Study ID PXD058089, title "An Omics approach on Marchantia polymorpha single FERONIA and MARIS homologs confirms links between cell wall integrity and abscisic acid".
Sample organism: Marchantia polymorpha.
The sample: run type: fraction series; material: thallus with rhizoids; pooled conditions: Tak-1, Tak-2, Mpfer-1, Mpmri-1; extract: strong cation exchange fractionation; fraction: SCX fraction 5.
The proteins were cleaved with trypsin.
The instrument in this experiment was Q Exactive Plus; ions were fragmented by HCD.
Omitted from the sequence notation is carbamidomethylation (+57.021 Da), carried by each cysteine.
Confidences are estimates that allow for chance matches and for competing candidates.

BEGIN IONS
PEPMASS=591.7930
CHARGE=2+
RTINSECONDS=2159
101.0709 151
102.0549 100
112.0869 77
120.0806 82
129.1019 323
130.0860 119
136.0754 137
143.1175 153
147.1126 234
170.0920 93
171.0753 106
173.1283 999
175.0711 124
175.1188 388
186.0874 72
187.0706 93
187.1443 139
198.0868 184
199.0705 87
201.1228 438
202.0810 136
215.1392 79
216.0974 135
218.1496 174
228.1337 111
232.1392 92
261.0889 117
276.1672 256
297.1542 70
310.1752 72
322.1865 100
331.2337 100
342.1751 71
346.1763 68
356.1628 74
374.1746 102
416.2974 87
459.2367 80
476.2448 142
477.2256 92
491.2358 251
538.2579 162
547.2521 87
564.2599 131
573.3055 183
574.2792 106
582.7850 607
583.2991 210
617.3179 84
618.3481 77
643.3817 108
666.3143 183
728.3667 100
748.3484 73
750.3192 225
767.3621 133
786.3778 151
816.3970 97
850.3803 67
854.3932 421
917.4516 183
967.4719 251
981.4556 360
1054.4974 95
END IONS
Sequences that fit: {"QSISTQSEFR": "99%"}
Modifications: none; Theoretical neutral mass: 1181.5677 Da; Error: +3.2 ppm; Bond coverage: 8 of 9; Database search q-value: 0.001; Source protein: Uncharacterized protein (AXG93_4343s1210, A0A176VU70); Residues: 257-266; Neutral mass: 1181.571 Da; Stretches of unproven order: S7-E8
Fragment assignments:
175.1188: y1
322.1865: y2
538.2579: y4
666.3143: y5
767.3621: y6
854.3932: y7
967.4719: y8
1054.4974: y9
216.0974: b2
198.0868: b2-H2O
199.0705: b2-NH3
101.0709: a1
582.7850: p-H2O++
102.0549: imm E
112.0869: imm R-NH3
120.0806: imm F